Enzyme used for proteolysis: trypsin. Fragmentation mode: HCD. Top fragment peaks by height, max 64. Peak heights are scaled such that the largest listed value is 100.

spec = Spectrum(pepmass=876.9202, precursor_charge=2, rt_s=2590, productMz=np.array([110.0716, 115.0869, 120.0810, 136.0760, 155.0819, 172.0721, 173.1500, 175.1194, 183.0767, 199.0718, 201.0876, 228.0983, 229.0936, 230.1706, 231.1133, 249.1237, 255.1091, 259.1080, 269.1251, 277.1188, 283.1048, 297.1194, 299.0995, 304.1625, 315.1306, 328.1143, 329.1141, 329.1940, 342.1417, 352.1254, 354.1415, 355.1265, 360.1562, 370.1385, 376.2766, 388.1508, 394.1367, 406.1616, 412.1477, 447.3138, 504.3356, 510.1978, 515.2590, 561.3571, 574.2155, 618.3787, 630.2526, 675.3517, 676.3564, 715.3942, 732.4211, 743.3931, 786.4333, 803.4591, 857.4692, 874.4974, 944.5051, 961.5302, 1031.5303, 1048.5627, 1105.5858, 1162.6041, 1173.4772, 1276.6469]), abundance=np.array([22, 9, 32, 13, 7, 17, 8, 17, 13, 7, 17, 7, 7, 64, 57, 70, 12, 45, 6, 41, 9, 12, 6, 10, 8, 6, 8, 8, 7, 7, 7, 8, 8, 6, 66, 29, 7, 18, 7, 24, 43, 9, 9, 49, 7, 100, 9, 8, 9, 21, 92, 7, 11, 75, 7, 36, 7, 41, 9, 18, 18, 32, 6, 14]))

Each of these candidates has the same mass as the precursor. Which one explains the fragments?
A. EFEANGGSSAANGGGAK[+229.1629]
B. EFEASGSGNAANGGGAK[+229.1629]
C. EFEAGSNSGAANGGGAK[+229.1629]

A, that is, EFEANGGSSAANGGGAK[+229.1629].

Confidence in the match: 0.99
Fragment ions:
  376.2766 y1
  447.3138 y2
  504.3356 y3
  561.3571 y4
  618.3787 y5
  732.4211 y6
  803.4591 y7
  874.4974 y8
  961.5302 y9
  1048.5627 y10
  1105.5858 y11
  1162.6041 y12
  1276.6469 y13
  277.1188 b2
  406.1616 b3
  715.3942 y6-NH3
  786.4333 y7-NH3
  857.4692 y8-NH3
  944.5051 y9-NH3
  1031.5303 y10-NH3
  259.1080 b2-H2O
  388.1508 b3-H2O
  574.2155 b5-NH3
  630.2526 b6-H2O
  249.1237 a2
  172.0721 internal NG
  183.0767 internal EA-H2O
  201.0876 internal EA
  229.0936 internal NGG
  297.1194 internal EAN-H2O
  315.1306 internal EAN
  120.0810 immonium F
  230.1706 cleaved tag